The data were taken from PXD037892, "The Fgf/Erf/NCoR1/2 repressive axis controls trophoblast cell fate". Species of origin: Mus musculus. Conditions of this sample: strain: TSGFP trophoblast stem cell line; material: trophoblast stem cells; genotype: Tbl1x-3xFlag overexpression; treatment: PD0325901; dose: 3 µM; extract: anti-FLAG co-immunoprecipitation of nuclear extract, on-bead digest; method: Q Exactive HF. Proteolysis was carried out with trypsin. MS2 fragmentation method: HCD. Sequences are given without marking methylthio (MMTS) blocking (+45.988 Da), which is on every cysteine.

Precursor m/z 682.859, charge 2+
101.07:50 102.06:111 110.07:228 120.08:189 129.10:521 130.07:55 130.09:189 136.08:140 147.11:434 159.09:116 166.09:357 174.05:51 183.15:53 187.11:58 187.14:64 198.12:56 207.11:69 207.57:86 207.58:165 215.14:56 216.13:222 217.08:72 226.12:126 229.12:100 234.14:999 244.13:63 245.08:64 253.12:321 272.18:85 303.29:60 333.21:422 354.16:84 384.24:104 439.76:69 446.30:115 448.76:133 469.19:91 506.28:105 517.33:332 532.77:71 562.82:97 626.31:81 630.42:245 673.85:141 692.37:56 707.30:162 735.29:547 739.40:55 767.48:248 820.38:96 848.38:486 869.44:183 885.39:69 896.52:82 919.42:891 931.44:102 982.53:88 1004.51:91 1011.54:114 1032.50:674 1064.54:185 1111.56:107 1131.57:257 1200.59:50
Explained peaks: 147.11 [y1 +K] | 234.14 [y2 +S] | 333.21 [y3 +V] | 446.30 [y4 +I] | 517.33 [y5 +A] | 630.42 [y6 +I] | 767.48 [y7 +H] | 384.24 [y7^2+] | 896.52 [y8 +E] | 448.76 [y8^2+] | 1011.54 [y9 +D] | 506.28 [y9^2+] | 562.82 [y10^2+ +L] | 354.16 [b3 +(pyro)-QEL] | 469.19 [b4 +D] | 735.29 [b6 +EH] | 848.38 [b7 +I] | 919.42 [b8 +A] | 1032.50 [b9 +I] | 1131.57 [b10 +V] | 129.10 [y1-H2O] | 130.09 [y1-NH3] | 216.13 [y2-H2O] | 439.76 [y8-H2O^2+] | 1200.59 [b11-H2O] | 707.30 [a6] | 820.38 [a7] | 1004.51 [a9] | 673.85 [prec-H2O^2+] | 187.11 [int. VS] | 217.08 [int. DE-CO] | 229.12 [int. LD] | 245.08 [int. DE] | 101.07 [imm Q] | 102.06 [imm E] | 110.07 [imm H]
ID: (pyro)-QELDEHIAIVSK
Posterior probability: 0.99
Other possibilities: none close
Elemental formula: C60H97N15O21 | Monoisotopic mass: 1363.6983 Da | Share of listed intensity explained: 74% | Bonds covered: 10 of 11 | Organism: Mus musculus